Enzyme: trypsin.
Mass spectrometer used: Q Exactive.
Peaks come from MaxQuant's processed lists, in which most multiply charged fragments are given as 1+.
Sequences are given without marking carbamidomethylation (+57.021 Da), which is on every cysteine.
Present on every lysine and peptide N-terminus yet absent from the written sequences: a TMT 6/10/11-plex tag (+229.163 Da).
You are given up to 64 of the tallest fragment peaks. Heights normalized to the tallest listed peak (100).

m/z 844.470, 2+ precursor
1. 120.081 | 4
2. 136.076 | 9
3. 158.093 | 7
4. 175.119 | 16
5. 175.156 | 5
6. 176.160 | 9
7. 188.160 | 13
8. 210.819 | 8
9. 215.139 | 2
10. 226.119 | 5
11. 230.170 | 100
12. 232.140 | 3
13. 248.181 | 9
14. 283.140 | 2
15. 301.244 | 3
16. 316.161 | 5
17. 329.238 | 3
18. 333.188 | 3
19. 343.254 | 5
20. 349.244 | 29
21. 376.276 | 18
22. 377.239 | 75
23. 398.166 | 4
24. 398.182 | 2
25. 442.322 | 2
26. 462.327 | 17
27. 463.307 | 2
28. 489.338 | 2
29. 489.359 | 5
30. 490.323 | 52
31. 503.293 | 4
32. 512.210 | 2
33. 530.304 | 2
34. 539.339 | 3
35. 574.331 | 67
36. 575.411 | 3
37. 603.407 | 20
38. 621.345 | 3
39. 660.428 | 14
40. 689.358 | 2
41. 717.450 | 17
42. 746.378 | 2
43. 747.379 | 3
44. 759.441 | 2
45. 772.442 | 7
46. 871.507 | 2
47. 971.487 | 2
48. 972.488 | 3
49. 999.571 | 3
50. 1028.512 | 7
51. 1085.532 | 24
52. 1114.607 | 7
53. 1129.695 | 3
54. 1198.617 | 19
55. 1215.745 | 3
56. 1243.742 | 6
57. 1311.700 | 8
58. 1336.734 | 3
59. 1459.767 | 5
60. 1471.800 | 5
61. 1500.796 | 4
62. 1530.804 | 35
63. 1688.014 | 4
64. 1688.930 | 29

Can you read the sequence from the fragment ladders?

A neutral mass of 1686.925 Da follows from the precursor at m/z 844.470 with charge 2+.

y series, reading in from the C-terminus, initial value water plus a proton (19.018):
y1 175.119: +156.101 = R
y2 232.140: +57.021 = G
y3 333.188: +101.048 = T
y5 503.293: +170.105 = perhaps A + V, or G + L/I (order unknown)
y6 574.331: +71.038 = A
y7 689.358: +115.027 = D
y8 746.378: +57.020 = G
y10 971.487: +225.109 = perhaps P + Q (order unknown)
y11 1028.512: +57.025 = G
y12 1085.532: +57.020 = G
y13 1198.617: +113.085 = L/I
y14 1311.700: +113.083 = L/I
End of the y ladder to MH+: 376.23 = F with the terminal +229.16

b series, N-terminal residue first, counted from a proton (1.007):
b1 377.239: +376.232 = F with the terminal +229.16
b2 490.323: +113.084 = L/I
b3 603.407: +113.084 = L/I
b4 660.428: +57.021 = G
b5 717.450: +57.022 = G
b ion 1114.607: +397.157 = unidentified residues

Combined: FLLGG<gap 225.109>GDA<gap 170.105>TGR. These steps give only the mass of each gap. Any L could be I.

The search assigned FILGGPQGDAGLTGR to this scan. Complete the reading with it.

PQ weighs 225.111, for the gap of 225.109.
GL weighs 170.106, for the gap of 170.105.
Peptide mass: 1686.926 Da (calculated).

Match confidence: near certain
What each peak is: tag ion at 230.170, b1 at 377.239, y6 at 574.331, b2 at 490.323, a1 at 349.244, y12 at 1085.532, b3 at 603.407, y13 at 1198.617, a2 at 462.327, b5 at 717.450, y1 at 175.119, b4 at 660.428, y14 at 1311.700, y11 at 1028.512, y1-NH3 at 158.093, b9 at 1114.607, int(PQ) at 226.119, y3-NH3 at 316.161, F immonium at 120.081, int(PQGD) at 398.166, y5 at 503.293, y2 at 232.140, a3 at 575.411, y3 at 333.188, y8 at 746.378, int(GPQ) at 283.140, int(LT) at 215.139, y10 at 971.487, y7 at 689.358